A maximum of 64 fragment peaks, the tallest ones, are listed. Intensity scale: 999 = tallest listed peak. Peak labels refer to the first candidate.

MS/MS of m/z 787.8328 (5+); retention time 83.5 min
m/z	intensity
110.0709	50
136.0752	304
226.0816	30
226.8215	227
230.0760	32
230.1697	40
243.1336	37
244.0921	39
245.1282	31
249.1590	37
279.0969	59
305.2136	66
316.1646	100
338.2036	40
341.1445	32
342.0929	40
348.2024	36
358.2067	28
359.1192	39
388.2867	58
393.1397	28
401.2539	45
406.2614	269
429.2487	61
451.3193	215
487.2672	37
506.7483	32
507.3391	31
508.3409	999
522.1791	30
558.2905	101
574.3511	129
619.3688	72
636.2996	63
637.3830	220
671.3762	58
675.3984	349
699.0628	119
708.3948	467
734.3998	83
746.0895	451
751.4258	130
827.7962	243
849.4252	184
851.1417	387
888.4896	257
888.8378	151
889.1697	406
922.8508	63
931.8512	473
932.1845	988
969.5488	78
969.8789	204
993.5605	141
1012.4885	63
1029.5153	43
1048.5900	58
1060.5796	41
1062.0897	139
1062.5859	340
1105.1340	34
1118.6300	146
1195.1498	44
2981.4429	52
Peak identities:
  451.3193 y1 +K(+304.21)
  508.3409 y2 +G
  637.3830 y3 +E
  751.4258 y4 +N
  1029.5153 y6 +YD
  406.2614 b1 +(+304.21)-T
  574.3511 b3 +PA
  675.3984 b4 +T
  888.4896 b11 2+
  993.5605 b13 2+ +PL
  1062.0897 b14 2+ +H
  708.3948 b14 3+
  1118.6300 b15 2+ +I
  746.0895 b15 3+
  851.1417 b18 3+ +PFA
  888.8378 b19 3+ +I
  931.8512 b20 3+ +E
  969.5488 b21 3+ +L
  619.3688 y3-H2O
  734.3998 y4-NH3
  849.4252 y5-NH3
  1012.4885 y6-NH3
  506.7483 y6-NH3 2+
  230.0760 int(DN)
  243.1336 int(IE)
  244.0921 int(DQ)
  245.1282 int(PF)
  279.0969 int(YD)
  316.1646 int(PFA)
  341.1445 int(PDQ)
  348.2024 int(PLH)
  359.1192 int(DNE)
  393.1397 int(YDN)
  429.2487 int(IPFA)
  522.1791 int(YDNE)
  558.2905 int(PFAIE)
  671.3762 int(PFAIEL)
  110.0709 immonium H
  136.0752 immonium Y
  305.2136 tag ion
  889.1697 b19 3+ iso1
  932.1845 b20 3+ iso1
  969.8789 b21 3+ iso1
  1062.5859 b14 2+ iso1
Best match: (+304.21)-TPATPDQAEK(+304.21)QPLHIPFAIELYDNEGK(+304.21) (99%)
Modifications: a TMTpro tag on the N-terminus, a TMTpro tag on K10 and a TMTpro tag on K27
Theoretical neutral mass: 3934.1298 Da
Error: -0.6 ppm
Share of listed intensity explained: 87%
Backbone bonds with an ion: 15 of 26
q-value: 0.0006

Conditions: The sample was digested using trypsin. Measurements were performed with Orbitrap Fusion Lumos as the instrument.